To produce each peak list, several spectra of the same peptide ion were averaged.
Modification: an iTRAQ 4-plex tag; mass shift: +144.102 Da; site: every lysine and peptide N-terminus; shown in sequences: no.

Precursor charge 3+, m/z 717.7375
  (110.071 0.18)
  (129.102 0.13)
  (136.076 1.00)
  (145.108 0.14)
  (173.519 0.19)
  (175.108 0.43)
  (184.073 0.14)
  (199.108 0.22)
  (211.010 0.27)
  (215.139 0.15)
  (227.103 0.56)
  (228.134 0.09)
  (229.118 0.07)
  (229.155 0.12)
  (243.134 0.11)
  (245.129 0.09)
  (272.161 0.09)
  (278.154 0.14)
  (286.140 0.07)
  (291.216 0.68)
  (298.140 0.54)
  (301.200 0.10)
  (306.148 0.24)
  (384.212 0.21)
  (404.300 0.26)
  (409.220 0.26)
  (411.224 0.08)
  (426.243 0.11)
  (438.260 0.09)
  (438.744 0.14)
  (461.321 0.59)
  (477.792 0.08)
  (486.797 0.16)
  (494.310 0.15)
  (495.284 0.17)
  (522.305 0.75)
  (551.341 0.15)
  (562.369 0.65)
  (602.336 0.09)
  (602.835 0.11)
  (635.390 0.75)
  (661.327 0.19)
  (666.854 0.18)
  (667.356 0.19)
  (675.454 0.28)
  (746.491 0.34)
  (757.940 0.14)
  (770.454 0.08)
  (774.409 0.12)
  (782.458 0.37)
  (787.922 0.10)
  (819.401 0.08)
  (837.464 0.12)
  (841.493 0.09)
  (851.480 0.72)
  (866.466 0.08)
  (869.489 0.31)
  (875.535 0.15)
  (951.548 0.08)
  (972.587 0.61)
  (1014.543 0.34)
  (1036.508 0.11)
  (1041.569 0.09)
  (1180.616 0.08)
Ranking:
1. TYILFSYFPEALTGLK, 99%
Modifications: only the fixed ones | Explained intensity: 68% | Bonds covered: 13 of 15
Marked peaks: y1 +K at 291.216, y2 +L at 404.300, y3 +G at 461.321, y4 +T at 562.369, y5 +L at 675.454, y6 +A at 746.491, y7 +E at 875.535, y8 +P at 972.587, y8++ at 486.797, b2 +TY at 409.220, b3 +I at 522.305, b4 +L at 635.390, b5 +F at 782.458, b6 +S at 869.489, y8-H2O++ at 477.792, b6-H2O at 851.480, b7-H2O at 1014.543, a3 at 494.310, a6 at 841.493, internal-PE-CO at 199.108, internal-LT at 215.139, internal-PE at 227.103, internal-FP at 245.129, internal-LTG at 272.161, internal-PEA at 298.140, internal-PEAL at 411.224, immonium Y at 136.076, intact tag at 145.108

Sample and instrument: Sample from Plasmodium falciparum. Spectra were acquired by HCD fragmentation.